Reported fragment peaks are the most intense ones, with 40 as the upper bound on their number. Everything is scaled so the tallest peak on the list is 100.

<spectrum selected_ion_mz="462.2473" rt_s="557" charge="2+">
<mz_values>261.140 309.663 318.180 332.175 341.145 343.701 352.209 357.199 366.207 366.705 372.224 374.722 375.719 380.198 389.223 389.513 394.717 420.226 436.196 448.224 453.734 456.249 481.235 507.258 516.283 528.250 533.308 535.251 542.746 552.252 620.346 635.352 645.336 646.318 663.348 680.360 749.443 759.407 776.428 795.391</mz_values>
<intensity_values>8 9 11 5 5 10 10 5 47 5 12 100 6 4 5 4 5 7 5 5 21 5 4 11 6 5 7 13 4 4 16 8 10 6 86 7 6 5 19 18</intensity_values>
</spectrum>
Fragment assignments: {"663.348": "b6", "453.734": "precursor-NH3²⁺", "776.428": "b7", "795.391": "y7", "372.224": "b3", "318.180": "int(GFI)", "645.336": "b6-H2O", "261.140": "y2", "635.352": "a6", "420.226": "int(KSGF)", "680.360": "y6", "646.318": "b6-NH3", "516.283": "b5", "759.407": "b7-NH3", "332.175": "b6²⁺", "380.198": "b7-NH3²⁺"}
Potential peptides:
* KDKSGFIE	secure, 99%
Modified residues: none; Precursor mass error: +4.4 ppm; Matched intensity: 44%; Bonds covered: 6 of 7; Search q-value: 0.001; Species: Mus musculus; Observed mass: 922.480 Da; Order taken from the database: S4-G5

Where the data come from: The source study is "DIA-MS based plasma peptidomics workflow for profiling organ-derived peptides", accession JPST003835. The sample is from Mus musculus. Digestion protocol: none (no protease). The spectra were recorded on timsTOF HT.